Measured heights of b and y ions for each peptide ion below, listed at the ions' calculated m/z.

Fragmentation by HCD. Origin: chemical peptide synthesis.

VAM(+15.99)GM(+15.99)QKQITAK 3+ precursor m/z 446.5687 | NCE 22
147.113/13 y1; 171.113/164 b2; 218.150/10 y2; 318.148/28 b3; 319.198/16 y3;
389.683/3 b7(2+); 408.751/3 y7(2+); 432.282/9 y4; 453.712/9 b8(2+); 482.268/11 y8(2+);
510.254/2 b9(2+); 510.779/244 y9(2+); 522.205/3 b5; 560.340/18 y5; 560.778/3 b10(2+);
584.297/885 y10(2+); 619.815/1000 y11(2+); 650.264/2 b6; 688.435/3 y6; 816.494/2 y7

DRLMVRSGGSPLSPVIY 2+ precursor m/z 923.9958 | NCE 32
182.081/152 y1; 272.135/94 b2; 295.165/179 y2; 385.219/72 b3; 491.286/135 y4;
516.260/91 b4; 635.340/78 b12(2+); 678.856/195 b13(2+); 727.383/74 b14(2+); 776.917/371 b15(2+);
833.459/409 b16(2+); 866.482/1000 y16(2+); 915.483/453 b8

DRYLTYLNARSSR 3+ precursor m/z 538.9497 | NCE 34
175.119/416 y1; 253.146/13 y4(2+); 262.151/53 y2; 272.135/159 b2; 288.664/135 y5(2+);
325.169/40 b5(2+); 345.686/37 y6(2+); 349.183/192 y3; 402.228/99 y7(2+); 435.199/73 b3;
463.243/26 b7(2+); 483.759/173 y8(2+); 534.283/714 y9(2+); 548.283/132 b4; 555.783/19 b9(2+);
576.321/36 y5; 590.825/584 y10(2+); 633.833/53 b10(2+); 649.330/356 b5; 672.357/1000 y11(2+);
677.349/81 b11(2+); 690.364/39 y6; 720.865/154 b12(2+); 803.448/22 y7; 812.394/335 b6;
925.478/64 b7

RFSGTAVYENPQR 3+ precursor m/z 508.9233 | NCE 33
175.119/135 y1; 200.619/69 y3(2+); 257.640/9 y4(2+); 275.143/6 b5(2+); 303.178/33 y2;
304.177/9 b2; 310.661/13 b6(2+); 360.195/15 b7(2+); 391.209/11 b3; 400.230/462 y3;
403.693/25 y6(2+); 448.230/30 b4; 514.273/595 y4; 549.278/181 b5; 620.315/1000 b6;
643.316/545 y5; 719.383/692 b7; 806.379/720 y6; 882.447/121 b8; 905.448/67 y7;
976.485/8 y8; 1011.489/53 b9; 1125.532/24 b10

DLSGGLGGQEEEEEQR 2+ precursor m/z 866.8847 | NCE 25
175.119/82 y1; 229.118/112 b2; 303.178/106 y2; 316.150/52 b3; 373.172/17 b4;
430.193/204 b5; 432.220/121 y3; 543.277/239 b6; 561.263/138 y4; 595.750/39 y10(2+);
600.299/103 b7; 652.292/91 y11(2+); 657.320/34 b8; 680.802/128 y12(2+); 690.305/136 y5;
709.313/339 y13(2+); 752.829/626 y14(2+); 785.379/50 b9; 809.371/32 y15(2+); 819.348/178 y6;
914.421/55 b10; 948.391/259 y7; 1043.464/34 b11; 1076.449/111 y8; 1133.471/336 y9;
1172.507/62 b12; 1190.492/1000 y10; 1301.549/31 b13; 1303.576/121 y11; 1360.598/93 y12;
1417.619/103 y13; 1430.592/24 b14; 1504.651/69 y14; 1558.650/18 b15

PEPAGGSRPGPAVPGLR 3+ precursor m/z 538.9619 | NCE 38
175.119/109 y1; 221.642/17 y4(2+); 227.103/184 b2; 271.176/8 y5(2+); 324.155/8 b3;
345.224/6 y3; 432.259/9 y9(2+); 442.277/108 y4; 509.235/16 b6; 541.346/11 y5;
553.825/18 y11(2+); 582.336/28 y12(2+); 610.847/402 y13(2+); 612.383/8 y6; 646.365/539 y14(2+);
694.891/1000 y15(2+); 709.436/19 y7; 759.413/56 y16(2+); 766.457/11 y8; 863.510/107 y9

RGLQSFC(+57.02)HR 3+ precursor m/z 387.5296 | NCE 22
156.593/79 y2(2+); 175.119/351 y1; 228.140/205 b4(2+); 236.608/119 y3(2+); 271.656/86 b5(2+);
310.142/203 y4(2+); 312.178/296 y2; 327.214/342 b3; 353.658/134 y5(2+); 455.272/383 b4;
472.209/1000 y3; 493.735/23 b8(2+); 502.740/111 y8(2+); 542.305/603 b5; 619.277/349 y4;
689.373/119 b6; 706.309/364 y5; 849.404/46 b7

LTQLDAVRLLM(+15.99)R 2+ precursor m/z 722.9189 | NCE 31
175.119/646 y1; 215.139/93 b2; 322.154/30 y2; 343.198/222 b3; 435.238/40 y3;
437.768/1000 y7(2+); 456.282/86 b4; 495.282/58 y8(2+); 505.803/20 b9(2+); 548.323/74 y4;
551.824/28 y9(2+); 571.309/114 b5; 615.853/53 y10(2+); 635.863/19 b11(2+); 642.346/54 b6;
666.377/171 y11(2+); 741.414/26 b7; 897.515/89 b8; 989.556/36 y8; 1010.599/51 b9;
1102.640/18 y9; 1123.683/92 b10; 1270.719/113 b11

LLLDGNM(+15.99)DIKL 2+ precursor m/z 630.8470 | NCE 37
132.102/57 y1; 227.175/1000 b2; 260.197/420 y2; 340.259/24 b3; 373.281/141 y3;
461.221/29 y8(2+); 488.308/91 y4; 517.763/38 y9(2+); 635.343/49 y5; 749.386/45 y6;
806.408/212 y7; 888.413/22 b8; 921.435/654 y8; 1034.519/326 y9; 1147.603/26 y10

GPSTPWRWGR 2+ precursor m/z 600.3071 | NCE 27
155.081/259 b2; 175.119/1000 y1; 242.114/277 b3; 343.161/274 b4; 418.220/249 y3;
429.230/521 y6(2+); 523.270/449 y8(2+); 571.796/306 y9(2+); 782.394/234 b7; 857.453/410 y6;
1025.495/443 b9

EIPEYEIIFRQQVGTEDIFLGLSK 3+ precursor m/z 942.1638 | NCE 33
147.113/160 y1; 234.145/465 y2; 243.134/142 b2; 347.229/80 y3; 404.250/551 y4;
517.334/292 y5; 632.293/265 b5; 664.403/280 y6; 777.487/197 y7; 845.960/262 y15(2+);
892.514/92 y8; 919.494/488 y16(2+); 976.036/542 y17(2+); 1032.578/422 y18(2+); 1097.099/397 y19(2+);
1178.631/713 y20(2+); 1179.626/1000 y11; 1243.152/192 y21(2+); 1278.694/196 y12; 1291.679/573 y22(2+)

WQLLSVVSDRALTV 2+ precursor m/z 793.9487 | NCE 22
219.134/488 y2; 315.145/1000 b2; 332.218/88 y3; 403.255/35 y4; 428.229/650 b3;
541.313/386 b4; 559.356/73 y5; 592.825/35 b10(2+); 628.343/452 b11(2+); 628.345/452 b5;
636.880/34 y12(2+); 674.383/134 y6; 684.885/717 b12(2+); 700.909/45 y13(2+); 727.414/230 b6;
735.409/680 b13(2+); 761.415/531 y7; 826.482/123 b7; 860.484/669 y8; 913.514/22 b8;
959.552/272 y9; 1046.584/708 y10; 1159.668/395 y11; 1184.642/40 b10; 1255.679/87 b11;
1272.752/654 y12; 1368.763/254 b12

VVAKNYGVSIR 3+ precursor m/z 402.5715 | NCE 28
175.119/161 y1; 199.144/241 b2; 288.203/47 y2; 375.235/540 y3; 468.767/401 y8(2+);
504.285/805 y9(2+); 531.325/509 y5; 553.819/432 y10(2+); 675.382/14 b6; 694.388/339 y6;
732.404/83 b7; 808.431/1000 y7; 936.526/82 y8

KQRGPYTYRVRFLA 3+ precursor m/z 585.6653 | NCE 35
203.139/182 y2; 257.161/43 b2; 284.172/53 b5(2+); 365.703/158 b6(2+); 381.243/41 y6(2+);
413.262/183 b3; 416.227/121 b7(2+); 462.774/67 y7(2+); 470.283/119 b4; 506.309/141 y4;
513.298/144 y8(2+); 575.809/142 b9(2+); 605.377/545 y5; 643.356/134 y10(2+); 671.867/1000 y11(2+);
703.394/71 b11(2+); 730.399/86 b6; 749.917/113 y12(2+)